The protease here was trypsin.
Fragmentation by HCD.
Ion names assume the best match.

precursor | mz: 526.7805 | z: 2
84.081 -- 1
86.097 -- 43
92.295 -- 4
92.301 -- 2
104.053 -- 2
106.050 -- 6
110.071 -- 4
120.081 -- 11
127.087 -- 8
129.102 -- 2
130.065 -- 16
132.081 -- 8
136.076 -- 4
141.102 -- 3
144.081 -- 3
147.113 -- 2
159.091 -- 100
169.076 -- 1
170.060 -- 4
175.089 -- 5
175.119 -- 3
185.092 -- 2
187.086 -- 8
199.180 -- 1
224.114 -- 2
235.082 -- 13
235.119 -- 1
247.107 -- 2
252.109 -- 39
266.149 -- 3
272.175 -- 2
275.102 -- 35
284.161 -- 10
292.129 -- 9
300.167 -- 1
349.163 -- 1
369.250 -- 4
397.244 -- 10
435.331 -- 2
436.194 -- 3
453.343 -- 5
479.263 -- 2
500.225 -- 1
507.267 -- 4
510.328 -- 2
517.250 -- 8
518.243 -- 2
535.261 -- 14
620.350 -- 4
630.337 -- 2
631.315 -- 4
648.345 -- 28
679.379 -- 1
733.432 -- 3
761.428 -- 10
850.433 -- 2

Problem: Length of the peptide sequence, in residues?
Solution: 9 residues in total.

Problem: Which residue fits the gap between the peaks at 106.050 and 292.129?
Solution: The gap comes to 186.079. The residue that fits is tryptophan (W), residue mass 186.079.

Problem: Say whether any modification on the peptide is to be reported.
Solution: The answer is no.

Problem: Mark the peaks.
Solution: imm L/I 86.10, y1 106.05, imm H 110.07, imm W 159.09, int(PS) 185.09, a2 224.11, b2-NH3 235.08, int(HP) 235.12, b2 252.11, int(PSV-H2O) 266.15, int(PSV) 284.16, y2 292.13, b3 349.16, int(PSVI) 397.24, b4 436.19, a5 507.27, int(PSVII) 510.33, b5-H2O 517.25, b5 535.26, a6 620.35, b6-H2O 630.34, b6-NH3 631.32, b6 648.35, a7 733.43, b7 761.43

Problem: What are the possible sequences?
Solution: NHPSVIIWS
Confidence: 99%